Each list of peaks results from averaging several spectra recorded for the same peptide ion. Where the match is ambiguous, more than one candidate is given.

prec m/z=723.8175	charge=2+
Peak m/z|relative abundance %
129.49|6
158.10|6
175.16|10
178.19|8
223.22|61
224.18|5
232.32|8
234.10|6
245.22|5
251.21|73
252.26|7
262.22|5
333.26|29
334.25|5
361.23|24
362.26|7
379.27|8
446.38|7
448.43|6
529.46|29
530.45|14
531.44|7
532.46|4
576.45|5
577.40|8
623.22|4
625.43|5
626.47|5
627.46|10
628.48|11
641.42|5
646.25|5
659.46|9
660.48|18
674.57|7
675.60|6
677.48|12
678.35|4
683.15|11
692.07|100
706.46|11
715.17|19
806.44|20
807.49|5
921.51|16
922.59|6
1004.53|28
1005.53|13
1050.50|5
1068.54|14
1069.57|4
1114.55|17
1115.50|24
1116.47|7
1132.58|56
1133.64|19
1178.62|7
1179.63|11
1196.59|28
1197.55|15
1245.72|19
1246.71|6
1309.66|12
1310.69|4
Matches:
#1 HLQM[Oxidation]DETQDASR [firm]
Calculated monoisotopic mass: 1445.6205 Da | Cleavages seen: 11 of 11 | Stretches of unproven order: none
What each peak is:
ion	m/z
b2	251.21
a2	223.22
y3	333.26
y10	1196.59
b3-H2O	361.23
y7	806.44
precursor-H2O^2	715.17
y6-NH3	660.48
b9	1114.55
y8	921.51
y10 13C	1197.55
y9	1068.54
y11	1309.66
y6	677.48
y10-NH3	1179.63
y1	175.16
y6-H2O	659.46
b3	379.27
y10-H2O	1178.62
y4	448.43
y8 13C	922.59
y1-NH3	158.10
y5	576.45
y9-H2O	1050.50
b5	641.42
y7 13C	807.49
y2-NH3	245.22
y2	262.22
y9 13C	1069.57
b5-H2O	623.22
y11 13C	1310.69
y6 13C	678.35

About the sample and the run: Derived from Zea mays. Fragmentation used: HCD. MS2 resolution: low (0.5 m/z tolerance).